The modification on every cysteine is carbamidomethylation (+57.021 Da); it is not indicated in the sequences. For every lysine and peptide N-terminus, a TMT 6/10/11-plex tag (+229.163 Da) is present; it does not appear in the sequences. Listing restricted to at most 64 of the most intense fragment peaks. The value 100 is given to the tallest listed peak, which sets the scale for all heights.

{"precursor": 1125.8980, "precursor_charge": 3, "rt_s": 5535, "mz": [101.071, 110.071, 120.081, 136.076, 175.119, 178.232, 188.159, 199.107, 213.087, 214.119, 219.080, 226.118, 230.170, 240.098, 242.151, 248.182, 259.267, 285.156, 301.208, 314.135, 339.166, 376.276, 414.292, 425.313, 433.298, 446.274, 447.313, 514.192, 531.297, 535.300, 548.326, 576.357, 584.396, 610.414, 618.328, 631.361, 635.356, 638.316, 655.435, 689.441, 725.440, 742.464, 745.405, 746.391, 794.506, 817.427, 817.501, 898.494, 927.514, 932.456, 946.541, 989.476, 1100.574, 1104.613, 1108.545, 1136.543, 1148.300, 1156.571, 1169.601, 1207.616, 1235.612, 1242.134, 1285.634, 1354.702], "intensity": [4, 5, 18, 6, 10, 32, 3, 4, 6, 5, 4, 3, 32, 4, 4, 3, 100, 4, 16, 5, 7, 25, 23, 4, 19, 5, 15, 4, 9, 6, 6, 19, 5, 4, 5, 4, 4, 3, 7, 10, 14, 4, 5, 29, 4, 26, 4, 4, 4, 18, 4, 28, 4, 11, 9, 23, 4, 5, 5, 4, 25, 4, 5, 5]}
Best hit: ATESQANGFVIVFDPTDSYGTEQIEAK (fairly confident, 90%)
Precursor error: -6.0 ppm; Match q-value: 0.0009; Species: Bacillus subtilis; Measured neutral mass: 3374.672 Da; Residues the ladder does not order: T2-E3, N7-D17, S18-Y19, G20-T21
Annotation: 101.071 immonium Q, 120.081 immonium F, 136.076 immonium Y, 230.170 intact tag, 301.208 b1, 314.135 int DPT, 376.276 y1, 447.313 y2, 531.297 b3, 576.357 y3, 618.328 b4, 689.441 y4, 746.391 b5, 817.427 b6, 817.501 y5, 946.541 y6, 1104.613 y8, 1354.702 y10

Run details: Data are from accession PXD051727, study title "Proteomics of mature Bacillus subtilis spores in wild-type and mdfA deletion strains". Sample source (organism): Bacillus subtilis PY79. The sample: strain: PY79; material: mature spores; extract: high pH reversed-phase peptide fraction; fraction: 2. Digestion: trypsin. Instrument: Orbitrap Fusion.